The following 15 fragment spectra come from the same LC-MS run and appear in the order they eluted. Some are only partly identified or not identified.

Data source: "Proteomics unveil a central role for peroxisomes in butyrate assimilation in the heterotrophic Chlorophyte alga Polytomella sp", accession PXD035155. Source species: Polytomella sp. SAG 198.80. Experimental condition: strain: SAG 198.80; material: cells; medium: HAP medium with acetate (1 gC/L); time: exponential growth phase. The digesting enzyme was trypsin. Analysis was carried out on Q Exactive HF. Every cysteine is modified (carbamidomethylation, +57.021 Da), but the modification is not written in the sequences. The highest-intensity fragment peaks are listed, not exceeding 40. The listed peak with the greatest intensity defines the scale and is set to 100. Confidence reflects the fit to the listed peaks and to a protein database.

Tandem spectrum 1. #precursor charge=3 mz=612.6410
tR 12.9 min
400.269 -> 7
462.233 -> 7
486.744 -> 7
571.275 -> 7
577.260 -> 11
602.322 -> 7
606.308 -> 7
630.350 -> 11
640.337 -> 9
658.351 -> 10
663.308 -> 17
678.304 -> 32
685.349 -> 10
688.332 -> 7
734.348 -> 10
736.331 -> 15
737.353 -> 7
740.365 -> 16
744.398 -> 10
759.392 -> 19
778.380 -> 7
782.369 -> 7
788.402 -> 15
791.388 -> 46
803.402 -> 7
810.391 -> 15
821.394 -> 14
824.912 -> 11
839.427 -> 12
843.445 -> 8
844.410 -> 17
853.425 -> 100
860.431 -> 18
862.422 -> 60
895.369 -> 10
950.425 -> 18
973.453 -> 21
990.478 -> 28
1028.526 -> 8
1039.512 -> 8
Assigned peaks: none
Candidate peptides: unidentified

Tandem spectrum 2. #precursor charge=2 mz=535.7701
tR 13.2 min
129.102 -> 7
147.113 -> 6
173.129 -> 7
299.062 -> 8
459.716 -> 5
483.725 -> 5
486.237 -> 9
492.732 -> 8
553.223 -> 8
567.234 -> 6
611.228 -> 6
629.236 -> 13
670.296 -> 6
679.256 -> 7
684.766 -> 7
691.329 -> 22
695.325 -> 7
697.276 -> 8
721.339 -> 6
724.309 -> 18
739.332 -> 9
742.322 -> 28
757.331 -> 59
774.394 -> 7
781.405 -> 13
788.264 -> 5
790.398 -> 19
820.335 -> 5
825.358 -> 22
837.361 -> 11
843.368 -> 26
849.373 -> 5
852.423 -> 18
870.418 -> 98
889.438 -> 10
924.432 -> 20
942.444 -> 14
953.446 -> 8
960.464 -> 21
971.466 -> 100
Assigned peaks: 971.47 = y9 | 870.42 = y8 | 757.33 = y7 | 924.43 = b9 | 486.24 = y9^2+ | 953.45 = y9-H2O | 129.10 = y1-H2O | 173.13 = a2 | 147.11 = y1 | 670.30 = y6
Candidate peptides:
1. VTLSTEGVDK with a sodium ion in place of a proton (+21.982 Da); the site is not settled, 90%

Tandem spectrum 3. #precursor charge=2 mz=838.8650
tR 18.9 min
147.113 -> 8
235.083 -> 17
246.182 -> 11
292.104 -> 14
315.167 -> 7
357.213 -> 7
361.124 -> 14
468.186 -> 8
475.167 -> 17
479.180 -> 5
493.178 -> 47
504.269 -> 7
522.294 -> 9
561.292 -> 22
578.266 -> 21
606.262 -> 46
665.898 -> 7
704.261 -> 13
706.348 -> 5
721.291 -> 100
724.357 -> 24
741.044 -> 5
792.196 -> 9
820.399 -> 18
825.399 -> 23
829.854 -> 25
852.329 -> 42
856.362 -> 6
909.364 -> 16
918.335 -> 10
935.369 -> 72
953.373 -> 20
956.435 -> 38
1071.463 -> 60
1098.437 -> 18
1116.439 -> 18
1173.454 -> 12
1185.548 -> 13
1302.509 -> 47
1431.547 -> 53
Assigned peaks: 721.29 = b7 | 935.37 = b9-H2O | 1071.46 = y9 | 1431.55 = b13 | 1302.51 = b12 | 493.18 = b5 | 606.26 = b6 | 852.33 = b8 | 956.44 = y8 | 829.85 = prec-H2O^2+ | 724.36 = y6 | 825.40 = y7 | 561.29 = y5 | 578.27 = a6 | 953.37 = b9 | 1098.44 = b10-H2O | 1116.44 = b10 | 475.17 = b5-H2O | 235.08 = b2 | 361.12 = b4-H2O | 292.10 = b3 | 704.26 = b7-NH3 | 1173.45 = b11 | 246.18 = y2 | 468.19 = b9-H2O^2+ | 147.11 = y1 | 315.17 = internal-SNL | 504.27 = y4 | 357.21 = y3-H2O | 479.18 = internal-YGEE | 706.35 = y6-H2O
Candidate peptides:
1. HN[Ammonia-loss]GSNLDMTYGEEVK, 70%

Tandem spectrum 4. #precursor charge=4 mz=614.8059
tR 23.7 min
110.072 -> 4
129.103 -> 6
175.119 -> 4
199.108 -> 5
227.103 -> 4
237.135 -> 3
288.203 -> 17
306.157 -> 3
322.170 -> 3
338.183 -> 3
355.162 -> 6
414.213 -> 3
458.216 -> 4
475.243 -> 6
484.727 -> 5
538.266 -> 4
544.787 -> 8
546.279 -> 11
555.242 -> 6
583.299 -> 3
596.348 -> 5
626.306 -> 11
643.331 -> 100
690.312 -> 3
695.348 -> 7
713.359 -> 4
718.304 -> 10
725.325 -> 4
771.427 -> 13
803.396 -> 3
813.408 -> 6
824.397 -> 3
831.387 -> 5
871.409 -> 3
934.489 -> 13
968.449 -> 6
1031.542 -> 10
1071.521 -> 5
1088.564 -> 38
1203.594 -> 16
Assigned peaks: 643.33 = y5 | 1088.56 = y9 | 1203.59 = y10 | 771.43 = y6 | 934.49 = y7 | 626.31 = y5-NH3 | 546.28 = y4 | 718.30 = b6 | 1031.54 = y8 | 544.79 = y9^2+ | 695.35 = y12^2+ | 555.24 = b5 | 355.16 = b3 | 475.24 = y3 | 813.41 = y14^2+ | 968.45 = b8 | 484.73 = b8^2+ | 199.11 = a2 | 831.39 = b7 | 110.07 = imm. H | 175.12 = y1 | 458.22 = y3-NH3 | 227.10 = b2 | 322.17 = y5^2+ | 306.16 = internal-PAH | 690.31 = a6 | 237.14 = internal-HV | 414.21 = internal-YIH | 338.18 = y2 | 803.40 = a7
Candidate peptides:
1. PEQAEYIHVSVDGPYKPAHYR, 99%
Modified residues: none; Chemical formula: C112H162N30O33; Theoretical neutral mass: 2455.1921 Da; Intensity explained: 86%; Specificity: one end was not made by the enzyme

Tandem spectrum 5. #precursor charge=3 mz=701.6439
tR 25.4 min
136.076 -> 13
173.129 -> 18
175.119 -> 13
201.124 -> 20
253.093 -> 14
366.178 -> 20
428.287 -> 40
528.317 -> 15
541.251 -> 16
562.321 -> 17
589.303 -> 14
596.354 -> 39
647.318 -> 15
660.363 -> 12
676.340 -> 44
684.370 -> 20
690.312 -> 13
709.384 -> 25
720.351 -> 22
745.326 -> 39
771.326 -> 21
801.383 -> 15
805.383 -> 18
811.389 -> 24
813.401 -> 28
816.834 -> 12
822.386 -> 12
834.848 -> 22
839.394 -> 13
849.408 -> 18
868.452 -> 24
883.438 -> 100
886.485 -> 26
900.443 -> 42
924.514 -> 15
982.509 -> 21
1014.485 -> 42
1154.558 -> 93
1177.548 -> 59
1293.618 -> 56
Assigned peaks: 1177.55 = y9 | 676.34 = y5 | 1014.49 = y8 | 900.44 = y7 | 745.33 = y12-H2O^2+ | 813.40 = y6 | 201.12 = b2 | 173.13 = a2 | 589.30 = y4 | 136.08 = imm. Y | 690.31 = y11^2+ | 175.12 = y1
Candidate peptides:
1. SLAYCQSDYNSHSLWDR at M+1, 85%
2. SLAYCQ[Deamidated]SDYNSHSLWDR, 15%
Modified residues: only the fixed ones; Chemical formula: C90H128N26O31S; Theoretical neutral mass: 2100.8960 Da; Intensity explained: 32%

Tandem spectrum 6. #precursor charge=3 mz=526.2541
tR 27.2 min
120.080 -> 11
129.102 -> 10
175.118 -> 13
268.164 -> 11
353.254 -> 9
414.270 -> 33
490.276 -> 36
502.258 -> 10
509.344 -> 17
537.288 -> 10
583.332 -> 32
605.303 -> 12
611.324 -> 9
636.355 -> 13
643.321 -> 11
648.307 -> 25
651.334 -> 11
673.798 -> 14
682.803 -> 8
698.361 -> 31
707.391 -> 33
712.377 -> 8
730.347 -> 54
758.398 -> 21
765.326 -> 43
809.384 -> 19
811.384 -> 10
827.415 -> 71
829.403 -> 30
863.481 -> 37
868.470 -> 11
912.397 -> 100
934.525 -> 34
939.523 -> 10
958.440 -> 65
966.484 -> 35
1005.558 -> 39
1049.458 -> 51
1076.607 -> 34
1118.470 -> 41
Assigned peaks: 912.40 = y7 | 1049.46 = y8 | 765.33 = y6 | 490.28 = y4 | 673.80 = y11-H2O^2+ | 175.12 = y1 | 605.30 = y5 | 120.08 = imm. F | 682.80 = y11^2+
Candidate peptides:
1. LPESVHFCDFPAR at M+2, 99%
Modified residues: only the fixed ones; Chemical formula: C71H103N19O20S; Theoretical neutral mass: 1573.7347 Da; Intensity explained: 27%

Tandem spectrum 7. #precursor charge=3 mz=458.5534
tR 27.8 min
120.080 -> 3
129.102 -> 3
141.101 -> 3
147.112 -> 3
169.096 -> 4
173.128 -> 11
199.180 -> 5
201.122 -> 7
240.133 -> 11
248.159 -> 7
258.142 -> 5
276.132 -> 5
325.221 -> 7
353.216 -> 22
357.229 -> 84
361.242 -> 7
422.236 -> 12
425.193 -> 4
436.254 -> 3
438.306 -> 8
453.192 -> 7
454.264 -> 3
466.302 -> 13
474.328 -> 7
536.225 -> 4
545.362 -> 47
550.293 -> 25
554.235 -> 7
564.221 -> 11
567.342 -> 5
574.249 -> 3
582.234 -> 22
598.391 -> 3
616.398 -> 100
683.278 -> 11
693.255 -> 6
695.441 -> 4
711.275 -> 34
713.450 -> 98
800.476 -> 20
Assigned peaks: 711.28 = b6 | 550.29 = y5 | 582.23 = b5 | 422.24 = y3 | 564.22 = b5-H2O | 683.28 = a6 | 554.24 = a5 | 693.26 = b6-H2O | 258.14 = y2-NH3 | 276.13 = internal-GAF | 199.18 = a2 | 147.11 = y1 | 574.25 = y10^2+ | 129.10 = y1-H2O | 120.08 = imm. F
Candidate peptides:
1. LLTDDEIGAFQK with an aluminium ion in place of three protons (+23.958 Da) (unlocalised), 90%

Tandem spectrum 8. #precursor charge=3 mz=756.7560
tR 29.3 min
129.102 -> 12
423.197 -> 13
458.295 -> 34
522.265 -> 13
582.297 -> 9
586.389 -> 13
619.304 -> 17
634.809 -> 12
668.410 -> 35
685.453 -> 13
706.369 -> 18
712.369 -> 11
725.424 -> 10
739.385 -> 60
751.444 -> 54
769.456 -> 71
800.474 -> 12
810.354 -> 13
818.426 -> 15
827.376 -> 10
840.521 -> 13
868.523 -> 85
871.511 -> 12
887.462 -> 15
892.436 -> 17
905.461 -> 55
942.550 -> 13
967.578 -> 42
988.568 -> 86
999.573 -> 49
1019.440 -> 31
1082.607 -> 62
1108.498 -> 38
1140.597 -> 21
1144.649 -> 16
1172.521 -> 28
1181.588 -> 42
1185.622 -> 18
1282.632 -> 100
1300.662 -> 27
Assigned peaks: 1282.63 = y13-H2O | 868.52 = b8 | 769.46 = b7 | 1082.61 = b10 | 751.44 = b7-H2O | 999.57 = y10 | 967.58 = b9 | 668.41 = b6 | 458.30 = y4 | 1300.66 = y13 | 1185.62 = y12 | 586.39 = y5 | 685.45 = y6 | 942.55 = y9 | 840.52 = a8 | 800.47 = y7 | 871.51 = y8 | 129.10 = y1-H2O
Candidate peptides:
1. LRADLVTVVDGEGAADVKPITK at M+1, 99%
Modified residues: none; Chemical formula: C99H171N27O33; Theoretical neutral mass: 2266.2533 Da; Intensity explained: 55%

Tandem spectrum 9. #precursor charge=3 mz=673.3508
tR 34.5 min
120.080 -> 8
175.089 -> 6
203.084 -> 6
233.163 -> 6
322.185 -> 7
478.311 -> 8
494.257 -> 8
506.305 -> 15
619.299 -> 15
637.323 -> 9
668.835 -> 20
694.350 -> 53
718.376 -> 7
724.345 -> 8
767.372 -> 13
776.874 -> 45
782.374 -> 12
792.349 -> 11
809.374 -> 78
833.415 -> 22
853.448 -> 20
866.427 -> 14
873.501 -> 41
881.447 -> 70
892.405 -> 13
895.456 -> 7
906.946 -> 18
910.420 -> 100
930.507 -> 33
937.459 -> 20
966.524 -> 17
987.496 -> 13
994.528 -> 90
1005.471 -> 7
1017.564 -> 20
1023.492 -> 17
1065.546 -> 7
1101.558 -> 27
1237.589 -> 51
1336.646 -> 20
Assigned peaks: 910.42 = y8 | 994.53 = b9 | 809.37 = y7 | 881.45 = b8 | 694.35 = y6 | 853.45 = a8 | 506.31 = b5 | 892.41 = y8-H2O | 792.35 = y7-NH3 | 637.32 = y5 | 120.08 = imm. F | 478.31 = a5 | 322.19 = y2
Candidate peptides:
1. VLVGHPDYIITN[Deamidated]GSVEFR at M+1, 90%
Modified residues: deamidation on N12; Chemical formula: C92H141N23O28; Theoretical neutral mass: 2016.0316 Da; Intensity explained: 50%

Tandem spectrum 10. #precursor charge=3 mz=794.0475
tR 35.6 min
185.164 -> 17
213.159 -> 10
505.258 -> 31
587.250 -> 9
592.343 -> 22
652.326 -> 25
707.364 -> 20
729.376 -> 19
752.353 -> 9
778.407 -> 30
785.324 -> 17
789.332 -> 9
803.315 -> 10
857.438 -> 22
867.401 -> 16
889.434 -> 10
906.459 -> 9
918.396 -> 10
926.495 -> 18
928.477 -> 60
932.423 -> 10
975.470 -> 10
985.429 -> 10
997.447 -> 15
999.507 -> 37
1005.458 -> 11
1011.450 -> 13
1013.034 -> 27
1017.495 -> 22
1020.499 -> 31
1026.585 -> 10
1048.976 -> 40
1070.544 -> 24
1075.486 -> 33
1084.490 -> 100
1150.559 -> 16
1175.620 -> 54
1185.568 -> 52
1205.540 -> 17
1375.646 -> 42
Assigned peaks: none
Candidate peptides: no reliable match

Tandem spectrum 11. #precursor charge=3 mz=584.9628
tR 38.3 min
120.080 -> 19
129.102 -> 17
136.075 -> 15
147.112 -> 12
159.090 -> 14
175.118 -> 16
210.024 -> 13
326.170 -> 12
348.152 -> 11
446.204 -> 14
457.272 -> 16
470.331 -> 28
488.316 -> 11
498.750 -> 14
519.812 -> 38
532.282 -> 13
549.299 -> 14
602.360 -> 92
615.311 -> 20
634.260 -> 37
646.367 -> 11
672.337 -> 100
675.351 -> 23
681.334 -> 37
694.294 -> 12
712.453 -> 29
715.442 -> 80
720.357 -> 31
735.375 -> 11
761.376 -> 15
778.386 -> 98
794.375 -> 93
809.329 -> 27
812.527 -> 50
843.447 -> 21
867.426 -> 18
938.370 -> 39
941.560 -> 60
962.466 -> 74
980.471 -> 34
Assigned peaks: 602.36 = y5 | 715.44 = y6 | 938.37 = b8 | 809.33 = b7 | 175.12 = y1 | 136.08 = imm. Y | 694.29 = b6 | 488.32 = y4
Candidate peptides:
1. SGKEYEDEVINSLLR at M+1, 99%
Modified residues: none; Chemical formula: C75H122N20O28; Theoretical neutral mass: 1750.8737 Da; Intensity explained: 23%

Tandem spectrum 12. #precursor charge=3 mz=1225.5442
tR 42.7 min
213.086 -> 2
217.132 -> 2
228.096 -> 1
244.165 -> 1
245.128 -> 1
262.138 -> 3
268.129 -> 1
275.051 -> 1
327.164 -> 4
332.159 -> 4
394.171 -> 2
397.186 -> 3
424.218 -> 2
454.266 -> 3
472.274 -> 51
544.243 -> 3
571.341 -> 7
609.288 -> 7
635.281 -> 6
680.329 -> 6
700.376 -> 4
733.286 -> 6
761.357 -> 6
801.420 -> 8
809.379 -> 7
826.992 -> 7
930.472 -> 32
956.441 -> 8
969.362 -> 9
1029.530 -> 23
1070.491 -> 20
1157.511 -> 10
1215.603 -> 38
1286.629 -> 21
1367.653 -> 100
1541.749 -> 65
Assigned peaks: 1541.75 = y14 | 472.27 = y4 | 1215.60 = y10 | 930.47 = y8 | 1029.53 = y9 | 1286.63 = y11 | 801.42 = y7 | 571.34 = y5 | 700.38 = y6 | 332.16 = internal-FPS | 327.16 = internal-PSAA | 454.27 = y4-H2O | 262.14 = y2 | 228.10 = b3-H2O
Candidate peptides:
1. STGPSTSADSSNNAHNEDPDFPSAAWVETEVPLDK at M+2, 40%
2. STGPSTSADSSNNAHN[Deamidated]EDPDFPSAAWVETEVPLDK at M+1, 5%
3. STGPSTSADSSNN[Deamidated]AHNEDPDFPSAAWVETEVPLDK at M+1, 5%
4. STGPSTSADSSN[Deamidated]NAHNEDPDFPSAAWVETEVPLDK at M+1, 5%

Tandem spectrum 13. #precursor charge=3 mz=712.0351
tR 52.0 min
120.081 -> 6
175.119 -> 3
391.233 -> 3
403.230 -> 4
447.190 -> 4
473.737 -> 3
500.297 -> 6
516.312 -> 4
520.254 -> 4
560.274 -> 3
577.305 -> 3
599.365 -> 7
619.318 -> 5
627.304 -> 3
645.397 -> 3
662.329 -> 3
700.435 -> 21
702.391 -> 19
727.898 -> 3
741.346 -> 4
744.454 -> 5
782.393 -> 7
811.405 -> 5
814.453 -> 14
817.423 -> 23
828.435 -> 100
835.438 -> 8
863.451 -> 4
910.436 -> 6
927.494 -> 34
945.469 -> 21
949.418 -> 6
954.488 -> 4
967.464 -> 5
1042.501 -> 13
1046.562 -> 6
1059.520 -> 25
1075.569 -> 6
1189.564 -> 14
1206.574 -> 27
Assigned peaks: 828.44 = b7 | 927.49 = b8 | 1059.52 = y8 | 817.42 = y6 | 945.47 = y7 | 702.39 = y5 | 1189.56 = y9-NH3 | 1042.50 = y8-NH3 | 599.37 = b5 | 120.08 = imm. F | 500.30 = b4 | 811.41 = b7-NH3 | 516.31 = y4 | 403.23 = y3 | 175.12 = y1
Candidate peptides:
1. RPFVVNDVFNQDWLLDR at M+1, 99%
Modified residues: none; Chemical formula: C98H145N27O27; Theoretical neutral mass: 2132.0803 Da; Intensity explained: 64%

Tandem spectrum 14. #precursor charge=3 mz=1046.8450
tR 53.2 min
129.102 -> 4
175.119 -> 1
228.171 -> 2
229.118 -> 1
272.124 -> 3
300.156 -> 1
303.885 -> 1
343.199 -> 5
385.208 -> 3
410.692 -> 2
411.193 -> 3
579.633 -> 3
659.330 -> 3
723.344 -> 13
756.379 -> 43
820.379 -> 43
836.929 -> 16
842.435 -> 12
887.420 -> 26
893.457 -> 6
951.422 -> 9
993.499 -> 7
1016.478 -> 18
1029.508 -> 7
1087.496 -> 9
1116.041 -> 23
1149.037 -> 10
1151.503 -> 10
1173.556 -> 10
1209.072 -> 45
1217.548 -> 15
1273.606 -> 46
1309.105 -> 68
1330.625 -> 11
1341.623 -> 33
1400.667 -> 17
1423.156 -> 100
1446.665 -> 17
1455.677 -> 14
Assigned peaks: 820.38 = y7 | 756.38 = y7-CH4SO | 887.42 = y8-CH4SO | 1400.67 = y13-CH4SO | 1446.67 = y13-H2O | 836.93 = b15^2+ | 842.44 = b8 | 1151.50 = y10 | 951.42 = y8 | 1087.50 = y10-CH4SO | 993.50 = b18^2+ | 343.20 = b3 | 659.33 = y6-CH4SO | 411.19 = y7^2+ M+1 | 385.21 = internal-IAEA | 272.12 = internal-AEA | 410.69 = y7^2+ | 228.17 = b2 | 175.12 = y1 | 300.16 = internal-DIA
Candidate peptides:
1. VKDIAEADFGRLELDLAEAEMPGLM[Oxidation]ACR at M+2, 70%
2. VKDIAEADFGRLELDLAEAEMP[Oxidation]GLMACR at M+2, 15%

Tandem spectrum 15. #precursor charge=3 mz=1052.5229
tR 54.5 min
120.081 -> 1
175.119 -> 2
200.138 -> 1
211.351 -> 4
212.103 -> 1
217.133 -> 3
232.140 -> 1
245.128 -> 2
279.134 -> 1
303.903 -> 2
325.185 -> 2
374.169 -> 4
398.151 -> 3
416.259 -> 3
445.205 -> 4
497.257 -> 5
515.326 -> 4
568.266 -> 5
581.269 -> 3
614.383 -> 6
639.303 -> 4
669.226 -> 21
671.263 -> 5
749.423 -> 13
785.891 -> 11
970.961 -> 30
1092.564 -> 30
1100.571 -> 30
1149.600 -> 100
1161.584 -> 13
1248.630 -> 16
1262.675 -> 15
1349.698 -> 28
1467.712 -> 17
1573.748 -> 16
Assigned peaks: 1149.60 = y11 | 1092.56 = y10 | 1349.70 = y13 | 1262.68 = y12 | 749.42 = y6 | 671.26 = b8-NH3 | 515.33 = y4 | 416.26 = y3 | 175.12 = y1 | 120.08 = imm. F
Candidate peptides:
1. GADSSGNVANFAETEQILSIGGSQASFVQIR at M+2, 75%
2. GADSSGN[Deamidated]VANFAETEQILSIGGSQASFVQIR at M+1, 5%
3. GADSSGNVAN[Deamidated]FAETEQILSIGGSQASFVQIR at M+1, 5%